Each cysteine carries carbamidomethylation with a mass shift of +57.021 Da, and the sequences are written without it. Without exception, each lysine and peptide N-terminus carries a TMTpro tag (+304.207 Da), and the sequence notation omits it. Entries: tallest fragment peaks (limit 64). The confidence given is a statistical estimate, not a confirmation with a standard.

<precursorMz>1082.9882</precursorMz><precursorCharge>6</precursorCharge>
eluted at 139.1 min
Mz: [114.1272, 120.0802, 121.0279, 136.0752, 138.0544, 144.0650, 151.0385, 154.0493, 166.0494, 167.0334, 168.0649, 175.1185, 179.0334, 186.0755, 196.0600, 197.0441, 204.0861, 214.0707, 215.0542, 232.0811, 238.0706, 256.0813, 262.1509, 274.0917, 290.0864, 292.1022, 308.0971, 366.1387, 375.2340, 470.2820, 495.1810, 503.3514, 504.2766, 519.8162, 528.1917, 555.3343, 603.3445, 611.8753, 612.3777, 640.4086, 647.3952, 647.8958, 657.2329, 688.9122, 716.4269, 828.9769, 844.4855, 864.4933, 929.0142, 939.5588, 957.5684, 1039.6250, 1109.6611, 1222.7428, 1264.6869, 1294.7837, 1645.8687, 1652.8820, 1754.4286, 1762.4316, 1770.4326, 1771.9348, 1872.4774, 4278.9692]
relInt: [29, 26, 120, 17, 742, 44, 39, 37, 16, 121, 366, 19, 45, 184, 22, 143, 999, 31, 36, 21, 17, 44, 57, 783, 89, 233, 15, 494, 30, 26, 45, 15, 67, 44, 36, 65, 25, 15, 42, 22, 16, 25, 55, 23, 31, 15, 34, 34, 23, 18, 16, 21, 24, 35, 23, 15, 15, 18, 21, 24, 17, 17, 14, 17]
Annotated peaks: none
Interpretation: no peptide assigned
Neutral mass: 6491.886 Da

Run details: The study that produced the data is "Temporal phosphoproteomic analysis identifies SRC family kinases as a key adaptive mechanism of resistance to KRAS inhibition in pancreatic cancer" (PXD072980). The origin of the sample is Homo sapiens. Sample conditions: strain: SW1990; material: pancreatic cancer cells. Digestion protease: trypsin. Setup: Orbitrap Exploris 480, HCD.